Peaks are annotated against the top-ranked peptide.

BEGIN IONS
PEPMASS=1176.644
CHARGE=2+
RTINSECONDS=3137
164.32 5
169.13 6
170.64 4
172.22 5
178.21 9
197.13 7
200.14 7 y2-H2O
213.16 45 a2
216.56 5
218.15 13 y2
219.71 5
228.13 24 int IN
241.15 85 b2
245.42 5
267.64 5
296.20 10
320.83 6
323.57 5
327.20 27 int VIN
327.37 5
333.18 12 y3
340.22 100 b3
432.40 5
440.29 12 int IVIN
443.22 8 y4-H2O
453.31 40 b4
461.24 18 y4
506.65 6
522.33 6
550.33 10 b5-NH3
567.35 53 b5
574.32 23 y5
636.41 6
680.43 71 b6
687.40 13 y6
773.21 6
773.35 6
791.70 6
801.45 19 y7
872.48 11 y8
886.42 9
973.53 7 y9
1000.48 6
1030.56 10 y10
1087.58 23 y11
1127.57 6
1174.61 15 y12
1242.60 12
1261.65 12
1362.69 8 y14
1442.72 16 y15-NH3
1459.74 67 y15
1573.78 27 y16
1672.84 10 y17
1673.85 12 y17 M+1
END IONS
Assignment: (+26.02)-TIVINLVNPTSSGGTANLLQDAK - highly likely
Modifications: an acetaldehyde adduct on the N-terminus
Monoisotopic mass: 2351.2696 Da
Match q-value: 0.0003
Taxon: Flavobacterium johnsoniae
Neutral mass: 2351.273 Da
Stretches of unproven order: T1-I2, T10-S11, A22-K23

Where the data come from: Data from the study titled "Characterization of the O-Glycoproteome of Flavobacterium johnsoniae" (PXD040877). Sample origin: Flavobacterium johnsoniae UW101. Sample details: strain: UW101; extract: SDS-PAGE gel bands, trypsin digest. For digestion, trypsin was used. Mass spectrometer used: Orbitrap Fusion Lumos.